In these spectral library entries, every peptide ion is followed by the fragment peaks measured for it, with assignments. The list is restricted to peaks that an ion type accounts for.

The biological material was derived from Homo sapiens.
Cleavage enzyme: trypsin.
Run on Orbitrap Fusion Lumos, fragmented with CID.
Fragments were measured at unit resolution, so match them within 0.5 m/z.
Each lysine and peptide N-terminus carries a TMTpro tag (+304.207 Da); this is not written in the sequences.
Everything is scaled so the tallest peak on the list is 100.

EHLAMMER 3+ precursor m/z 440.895
```
175.07	4 y(1)
286.00	88 b(2)++ or y(2)-H2O
304.07	5 y(2)
342.60	100 b(3)++
375.53	8 y(6)++
378.07	67 b(4)++
434.20	20 b(1)
566.00	50 y(4)
571.13	68 b(2)
572.13	11 b(2) 13C
573.60	12 b(7)++
637.13	87 y(5)
638.13	21 y(5) 13C
750.33	20 y(6)
751.27	4 y(6) 13C
```
Probability correct: 0.98